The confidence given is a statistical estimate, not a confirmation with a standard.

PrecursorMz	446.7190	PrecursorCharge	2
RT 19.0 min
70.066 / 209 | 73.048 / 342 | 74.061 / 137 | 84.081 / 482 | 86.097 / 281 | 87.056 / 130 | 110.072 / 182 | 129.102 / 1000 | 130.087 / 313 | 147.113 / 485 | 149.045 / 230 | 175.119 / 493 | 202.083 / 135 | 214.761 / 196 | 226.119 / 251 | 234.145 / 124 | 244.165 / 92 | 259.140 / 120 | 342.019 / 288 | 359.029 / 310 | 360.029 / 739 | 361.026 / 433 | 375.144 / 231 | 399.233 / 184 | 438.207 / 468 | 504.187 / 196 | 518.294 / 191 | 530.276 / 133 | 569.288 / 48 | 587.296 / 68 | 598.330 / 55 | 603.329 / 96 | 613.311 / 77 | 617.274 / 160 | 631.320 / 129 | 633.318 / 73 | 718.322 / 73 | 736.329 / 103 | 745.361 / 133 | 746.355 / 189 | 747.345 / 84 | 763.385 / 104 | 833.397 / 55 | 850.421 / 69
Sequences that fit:
1. RCDELTR	99%
PTMs: none | Share of listed intensity explained: 26% | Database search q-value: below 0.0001 | Residues the ladder does not order: none
Matched peaks: 74.061 (imm T), 86.097 (imm L/I), 175.119 (y1), 259.140 (y2-NH3), 375.144 (b3), 438.207 (p-NH3++), 504.187 (b4), 518.294 (y4), 617.274 (b5), 633.318 (y5), 718.322 (b6), 736.329 (y6)

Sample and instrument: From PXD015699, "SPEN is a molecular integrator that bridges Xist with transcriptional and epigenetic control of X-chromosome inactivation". Sample: Mus musculus. Conditions of this sample: material: nuclear extract; extract: GFP-trap immunoprecipitate. The digest was prepared with trypsin. The instrument was Q Exactive HF-X, and the fragmentation method was HCD.